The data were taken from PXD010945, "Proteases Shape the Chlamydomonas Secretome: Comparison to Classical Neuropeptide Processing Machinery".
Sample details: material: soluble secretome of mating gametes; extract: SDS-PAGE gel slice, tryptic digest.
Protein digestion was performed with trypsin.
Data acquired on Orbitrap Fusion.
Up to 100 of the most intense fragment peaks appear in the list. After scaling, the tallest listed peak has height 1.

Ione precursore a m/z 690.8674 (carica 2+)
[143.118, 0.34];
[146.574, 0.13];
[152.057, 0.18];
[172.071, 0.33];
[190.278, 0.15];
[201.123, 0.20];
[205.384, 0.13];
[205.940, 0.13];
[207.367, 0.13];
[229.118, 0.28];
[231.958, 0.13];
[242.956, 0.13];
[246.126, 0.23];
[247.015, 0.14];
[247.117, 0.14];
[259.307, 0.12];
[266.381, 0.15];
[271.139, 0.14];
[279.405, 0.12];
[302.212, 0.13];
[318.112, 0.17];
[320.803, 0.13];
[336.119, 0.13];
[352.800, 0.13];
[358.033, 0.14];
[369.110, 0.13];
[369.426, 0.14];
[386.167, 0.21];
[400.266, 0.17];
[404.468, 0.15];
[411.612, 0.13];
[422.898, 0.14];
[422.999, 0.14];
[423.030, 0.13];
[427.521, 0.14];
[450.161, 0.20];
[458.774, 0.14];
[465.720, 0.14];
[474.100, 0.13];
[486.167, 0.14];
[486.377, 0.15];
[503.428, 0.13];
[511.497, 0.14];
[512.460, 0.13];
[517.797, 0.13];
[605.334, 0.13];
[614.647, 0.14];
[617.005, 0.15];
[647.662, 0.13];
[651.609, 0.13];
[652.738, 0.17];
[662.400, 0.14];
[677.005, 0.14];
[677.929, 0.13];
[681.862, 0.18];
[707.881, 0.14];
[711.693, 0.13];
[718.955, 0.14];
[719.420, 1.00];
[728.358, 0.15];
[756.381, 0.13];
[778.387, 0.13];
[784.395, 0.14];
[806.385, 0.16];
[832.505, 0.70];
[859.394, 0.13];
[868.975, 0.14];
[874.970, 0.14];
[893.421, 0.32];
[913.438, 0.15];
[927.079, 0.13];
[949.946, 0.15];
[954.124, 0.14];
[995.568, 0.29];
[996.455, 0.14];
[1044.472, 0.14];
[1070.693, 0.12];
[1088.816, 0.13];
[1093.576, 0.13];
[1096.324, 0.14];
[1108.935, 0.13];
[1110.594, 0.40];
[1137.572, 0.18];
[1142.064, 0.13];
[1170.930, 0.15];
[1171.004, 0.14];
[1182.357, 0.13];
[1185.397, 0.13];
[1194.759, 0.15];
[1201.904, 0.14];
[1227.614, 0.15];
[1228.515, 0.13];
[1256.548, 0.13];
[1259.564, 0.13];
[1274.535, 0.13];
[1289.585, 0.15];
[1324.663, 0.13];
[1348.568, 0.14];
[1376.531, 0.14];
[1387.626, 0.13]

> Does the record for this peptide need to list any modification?
No, there is none to report.

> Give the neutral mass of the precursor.
1379.720 Da, calculated as (m/z − 1.00728) × 2.

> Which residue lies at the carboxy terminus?
Lysine, written K.

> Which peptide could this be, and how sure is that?
GNVDYLGYVRPK (confidence 0.99)

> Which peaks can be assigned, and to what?
172.071	b2
271.139	b3
386.167	b4
400.266	y3
605.334	y10^2+
662.400	y5
681.862	precursor-H2O^2+
719.420	y6
832.505	y7
995.568	y8
1093.576	y9-NH3
1110.594	y9
1137.572	b10

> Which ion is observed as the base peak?
m/z 719.420 is assigned as y6, that is, the last 6 residues (GYVRPK), charge 1+.

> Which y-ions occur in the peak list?
y3, y5, y6, y7, y8, y9 and y10.

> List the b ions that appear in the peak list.
b2, b3, b4 and b10.